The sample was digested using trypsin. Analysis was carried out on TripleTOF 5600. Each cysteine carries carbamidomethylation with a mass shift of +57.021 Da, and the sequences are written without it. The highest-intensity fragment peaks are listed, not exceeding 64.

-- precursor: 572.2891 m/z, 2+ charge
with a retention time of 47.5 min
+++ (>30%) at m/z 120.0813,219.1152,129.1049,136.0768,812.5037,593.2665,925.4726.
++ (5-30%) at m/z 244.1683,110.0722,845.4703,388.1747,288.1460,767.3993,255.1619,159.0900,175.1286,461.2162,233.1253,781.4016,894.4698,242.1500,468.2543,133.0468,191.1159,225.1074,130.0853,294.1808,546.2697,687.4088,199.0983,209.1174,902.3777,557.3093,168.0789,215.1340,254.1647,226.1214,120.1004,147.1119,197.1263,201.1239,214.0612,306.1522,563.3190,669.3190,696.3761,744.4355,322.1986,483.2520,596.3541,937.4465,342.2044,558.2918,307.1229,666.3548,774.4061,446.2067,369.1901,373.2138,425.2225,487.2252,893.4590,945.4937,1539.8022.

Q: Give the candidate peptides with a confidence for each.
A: FAASAGTFFPK [0.98]

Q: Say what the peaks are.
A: 120.08 imm(F), 219.12 b2, 925.47 y9, 244.17 y2, 767.40 y7, 191.12 a2, 130.09 y1-17, 147.11 y1, 696.38 y6, 487.23 b6-18

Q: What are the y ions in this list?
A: y1, y2, y6, y7 and y9.